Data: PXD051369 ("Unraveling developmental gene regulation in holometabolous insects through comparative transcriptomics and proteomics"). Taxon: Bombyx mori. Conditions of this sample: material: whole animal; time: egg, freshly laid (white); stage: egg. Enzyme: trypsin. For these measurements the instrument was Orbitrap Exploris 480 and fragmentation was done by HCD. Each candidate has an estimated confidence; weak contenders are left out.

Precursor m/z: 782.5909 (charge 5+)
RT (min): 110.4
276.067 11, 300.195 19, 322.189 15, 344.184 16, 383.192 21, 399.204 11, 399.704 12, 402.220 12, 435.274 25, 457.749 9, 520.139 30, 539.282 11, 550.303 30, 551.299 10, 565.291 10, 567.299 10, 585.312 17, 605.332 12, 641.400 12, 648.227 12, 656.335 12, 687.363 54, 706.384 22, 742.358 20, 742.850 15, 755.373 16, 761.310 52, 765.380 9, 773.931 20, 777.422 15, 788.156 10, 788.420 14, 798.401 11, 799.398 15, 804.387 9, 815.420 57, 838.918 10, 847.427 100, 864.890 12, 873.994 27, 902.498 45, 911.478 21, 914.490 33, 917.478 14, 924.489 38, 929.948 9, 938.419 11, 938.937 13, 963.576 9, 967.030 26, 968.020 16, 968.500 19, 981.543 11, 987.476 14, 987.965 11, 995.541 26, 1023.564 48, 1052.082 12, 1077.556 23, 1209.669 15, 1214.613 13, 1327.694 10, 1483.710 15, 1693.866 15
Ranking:
1) LKC(cam)DEDPPHLYMQTFVLKPLGDSFYVQHDIFR - very strong
Modified residues: carbamidomethylation on C3 | Precursor mass error: +2.9 ppm | Bond coverage: 15 of 31 | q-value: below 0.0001 | From protein: NTF2-related export protein (A0A8R2AG28) | Residues: 92-123 | Protein's organism: Bombyx mori | Observed mass: 3907.918 Da
Annotation: y2 = 322.19, y3 = 435.27, y4 = 550.30, y5 = 687.36, y5++ = 344.18, y6 = 815.42, y7 = 914.49, y7++ = 457.75, y8 = 1077.56, y8++ = 539.28, y10++ = 656.34, y12 = 1483.71, y12++ = 742.36, y14++ = 847.43, y14+++ = 565.29, y15++ = 911.48, y16++ = 968.02, b3 = 402.22, b6 = 761.31, b14++ = 864.89, b16++ = 987.97, y6-NH3 = 798.40, y6-H2O++ = 399.20, y6-NH3++ = 399.70, y14-NH3++ = 838.92, int C(cam)D = 276.07, int C(cam)DED = 520.14